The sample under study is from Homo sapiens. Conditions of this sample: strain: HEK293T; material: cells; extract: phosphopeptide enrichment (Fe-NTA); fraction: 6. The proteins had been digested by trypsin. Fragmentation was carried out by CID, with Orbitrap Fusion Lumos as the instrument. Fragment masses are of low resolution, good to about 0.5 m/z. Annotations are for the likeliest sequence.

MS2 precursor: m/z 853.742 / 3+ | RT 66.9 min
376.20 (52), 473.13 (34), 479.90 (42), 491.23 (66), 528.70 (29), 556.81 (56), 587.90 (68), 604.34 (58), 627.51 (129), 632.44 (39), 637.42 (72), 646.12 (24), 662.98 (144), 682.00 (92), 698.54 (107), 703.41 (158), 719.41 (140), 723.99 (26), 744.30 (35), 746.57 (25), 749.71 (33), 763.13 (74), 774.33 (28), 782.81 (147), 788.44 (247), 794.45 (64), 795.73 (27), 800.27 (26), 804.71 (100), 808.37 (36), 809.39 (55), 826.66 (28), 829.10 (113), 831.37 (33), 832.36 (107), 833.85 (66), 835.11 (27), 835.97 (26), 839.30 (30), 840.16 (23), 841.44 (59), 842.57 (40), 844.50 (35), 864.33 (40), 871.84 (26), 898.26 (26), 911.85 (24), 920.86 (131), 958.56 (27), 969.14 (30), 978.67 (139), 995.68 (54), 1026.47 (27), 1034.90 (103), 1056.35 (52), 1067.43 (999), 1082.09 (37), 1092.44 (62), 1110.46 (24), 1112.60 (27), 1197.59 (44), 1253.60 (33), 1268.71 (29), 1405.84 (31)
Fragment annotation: 376.20 y1, 491.23 y2, 604.34 y3, 682.00 b10²⁺, 719.41 y4, 744.30 b4, 782.81 b12²⁺, 831.37 b5, 832.36 y5, 864.33 b13²⁺, 871.84 b14-H3PO4²⁺, 920.86 b14²⁺, 978.67 b15²⁺, 995.68 y6, 1034.90 b16²⁺, 1082.09 y17²⁺, 1110.46 y7, 1197.59 y8, 1268.71 y9
Best candidate: (tmt)-S(ph)PHISNC(cam)SVASDYLDLDK(tmt)
Chance of being right: 85%
Other possibilities: (tmt)-SPHIS(ph)NC(cam)SVASDYLDLDK(tmt) (confidence 10%)
The doubt is over which residue is modified.
Mods: a TMT 6/10/11-plex tag on the N-terminus, phosphorylation on S1, carbamidomethylation on C7 and a TMT 6/10/11-plex tag on K18 | Molecular formula: C101[13C]8H174N25[15N]2O39PS | Bond coverage: 12 of 17 | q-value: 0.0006 | Protein: RAD51-associated protein 1 (RAD51AP1, Q96B01) | Location: 139-156 | Protein's organism: Homo sapiens